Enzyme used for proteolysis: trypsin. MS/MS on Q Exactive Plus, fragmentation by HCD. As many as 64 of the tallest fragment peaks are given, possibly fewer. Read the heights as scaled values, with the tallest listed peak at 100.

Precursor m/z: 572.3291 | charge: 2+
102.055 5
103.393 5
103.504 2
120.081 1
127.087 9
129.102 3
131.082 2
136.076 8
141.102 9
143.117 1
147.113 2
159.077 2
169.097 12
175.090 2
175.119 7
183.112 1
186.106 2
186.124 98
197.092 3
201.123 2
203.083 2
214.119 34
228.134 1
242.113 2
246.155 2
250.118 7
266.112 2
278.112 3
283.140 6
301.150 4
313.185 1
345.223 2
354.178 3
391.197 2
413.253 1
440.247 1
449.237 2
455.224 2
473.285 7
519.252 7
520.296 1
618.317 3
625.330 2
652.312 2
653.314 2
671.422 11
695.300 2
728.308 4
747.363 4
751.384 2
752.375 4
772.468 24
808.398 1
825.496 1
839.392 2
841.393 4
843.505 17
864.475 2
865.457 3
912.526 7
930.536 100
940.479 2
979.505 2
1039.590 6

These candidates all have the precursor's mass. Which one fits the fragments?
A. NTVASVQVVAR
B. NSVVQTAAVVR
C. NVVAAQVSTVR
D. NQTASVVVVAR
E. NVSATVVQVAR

NVSATVVQVAR, choice E.

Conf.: 99%
Assignments: 131.082 int SA-CO; 159.077 int SA; 175.119 y1; 183.112 int TV-H2O; 186.124 a2; 197.092 b2-NH3; 201.123 int TV; 214.119 b2; 228.134 int VQ; 246.155 y2; 283.140 b3-H2O; 301.150 b3; 345.223 y3; 354.178 b4-H2O; 413.253 y8-H2O++; 455.224 b5-H2O; 473.285 y4; 671.422 y6; 772.468 y7; 825.496 y8-H2O; 843.505 y8; 912.526 y9-H2O; 930.536 y9
Probably co-isolated: KPEEDELEEVSQER/3 at m/z 572.94, with 519.252 y4; 618.317 y5; 728.308 b6; 747.363 y6; 841.393 b7